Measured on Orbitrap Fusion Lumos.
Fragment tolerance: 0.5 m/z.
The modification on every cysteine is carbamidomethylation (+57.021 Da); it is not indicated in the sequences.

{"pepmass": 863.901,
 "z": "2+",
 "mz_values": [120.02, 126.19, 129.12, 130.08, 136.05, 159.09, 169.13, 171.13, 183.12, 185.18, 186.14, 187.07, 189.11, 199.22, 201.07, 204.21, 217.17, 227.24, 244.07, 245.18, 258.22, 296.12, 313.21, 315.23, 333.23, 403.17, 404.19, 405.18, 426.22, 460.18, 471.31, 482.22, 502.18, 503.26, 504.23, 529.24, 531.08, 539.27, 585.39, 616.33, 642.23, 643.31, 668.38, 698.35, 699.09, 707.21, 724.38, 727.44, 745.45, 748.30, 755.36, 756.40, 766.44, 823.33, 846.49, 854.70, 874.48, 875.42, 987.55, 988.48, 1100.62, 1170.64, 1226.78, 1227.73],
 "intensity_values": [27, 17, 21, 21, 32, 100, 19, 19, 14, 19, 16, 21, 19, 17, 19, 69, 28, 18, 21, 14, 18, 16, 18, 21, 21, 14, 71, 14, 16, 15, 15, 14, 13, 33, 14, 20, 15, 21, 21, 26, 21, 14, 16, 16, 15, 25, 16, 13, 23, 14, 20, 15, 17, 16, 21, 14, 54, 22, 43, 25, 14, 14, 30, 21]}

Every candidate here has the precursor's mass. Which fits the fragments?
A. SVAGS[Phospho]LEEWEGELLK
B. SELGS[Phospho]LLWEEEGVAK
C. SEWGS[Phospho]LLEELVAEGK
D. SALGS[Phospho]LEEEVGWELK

The answer is C. b and y ions matched in the spectrum: 8 for A, 4 for B, 12 for C and 2 for D.

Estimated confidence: firm, 99%
Peaks accounted for: 129.12 = y(1)-H2O, 130.08 = y(1)-NH3, 159.09 = imm(W), 189.11 = a(2), 204.21 = y(2), 217.17 = b(2), 315.23 = y(3)-H2O, 333.23 = y(3), 403.17 = b(3), 404.19 = y(4), 405.18 = y(4) 13C, 460.18 = b(4), 503.26 = y(5), 504.23 = y(5) 13C, 529.24 = b(5)-H3PO4, 585.39 = y(11)-H3PO4++, 616.33 = y(6), 642.23 = b(6)-H3PO4, 727.44 = y(7)-H2O, 745.45 = y(7), 755.36 = b(7)-H3PO4, 874.48 = y(8), 875.42 = y(8) 13C, 987.55 = y(9), 988.48 = y(9) 13C, 1100.62 = y(10), 1226.78 = y(12)-H3PO4, 1227.73 = y(12)-H3PO4 13C